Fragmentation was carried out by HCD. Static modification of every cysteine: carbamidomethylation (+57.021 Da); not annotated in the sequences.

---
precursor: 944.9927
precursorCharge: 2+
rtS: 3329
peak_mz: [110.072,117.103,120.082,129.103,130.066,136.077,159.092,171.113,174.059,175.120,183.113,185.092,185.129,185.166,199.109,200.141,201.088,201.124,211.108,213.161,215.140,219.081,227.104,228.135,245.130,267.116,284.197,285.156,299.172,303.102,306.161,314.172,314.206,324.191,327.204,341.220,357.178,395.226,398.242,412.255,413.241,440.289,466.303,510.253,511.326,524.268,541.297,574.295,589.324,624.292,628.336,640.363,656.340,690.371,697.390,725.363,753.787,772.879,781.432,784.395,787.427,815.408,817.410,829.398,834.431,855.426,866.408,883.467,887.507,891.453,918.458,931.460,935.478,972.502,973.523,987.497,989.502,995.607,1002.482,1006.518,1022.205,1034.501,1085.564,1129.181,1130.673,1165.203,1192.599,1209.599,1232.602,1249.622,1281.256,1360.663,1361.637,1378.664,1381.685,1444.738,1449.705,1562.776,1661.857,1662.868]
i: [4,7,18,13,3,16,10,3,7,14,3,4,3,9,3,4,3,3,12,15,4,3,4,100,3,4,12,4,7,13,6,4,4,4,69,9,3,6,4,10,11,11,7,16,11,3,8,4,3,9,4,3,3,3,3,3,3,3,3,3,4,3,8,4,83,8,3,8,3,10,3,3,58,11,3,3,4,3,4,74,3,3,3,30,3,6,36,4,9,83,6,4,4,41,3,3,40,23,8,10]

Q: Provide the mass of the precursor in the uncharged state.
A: Take the m/z, subtract 1.00728, multiply what remains by 2, and you get 1887.971 Da.

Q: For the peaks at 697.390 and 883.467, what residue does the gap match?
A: The spacing of 186.077 matches tryptophan (W), whose residue mass is 186.079.

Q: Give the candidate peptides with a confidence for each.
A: VQVLAEGWATPLNGFMR
P(correct): 99%
Alternatives: none

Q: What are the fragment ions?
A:
  120.082 imm. F
  159.092 imm. W
  171.113 internal-TP-CO
  175.120 y1
  185.129 internal-LA
  185.166 internal-VL-CO
  199.109 internal-TP
  200.141 a2
  201.088 internal-AE
  211.108 b2-NH3
  213.161 internal-VL
  228.135 b2
  284.197 internal-VLA
  285.156 internal-LNG
  306.161 y2
  314.172 internal-LAE
  327.204 b3
  341.220 internal-QVL
  412.255 internal-QVLA
  413.241 internal-VLAE
  440.289 b4
  510.253 y4
  511.326 b5
  624.292 y5
  640.363 b6
  697.390 b7
  817.410 y7-NH3
  834.431 y7
  883.467 b8
  918.458 y8-NH3
  935.478 y8
  989.502 y9-NH3
  1006.518 y9
  1192.599 y10
  1232.602 y11-NH3
  1249.622 y11
  1360.663 y12-H2O
  1361.637 y12-NH3
  1378.664 y12
  1449.705 y13
  1562.776 y14
  1661.857 y15
  1662.868 y15 13C

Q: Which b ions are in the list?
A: b2, b3, b4, b5, b6, b7 and b8.

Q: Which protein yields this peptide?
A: Bifunctional 3'-phosphoadenosine 5'-phosphosulfate synthase 1 (PAPSS1, O43252), residues 267 to 283.

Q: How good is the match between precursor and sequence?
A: The mass error is +2.3 ppm, as the calculated m/z is 944.9905.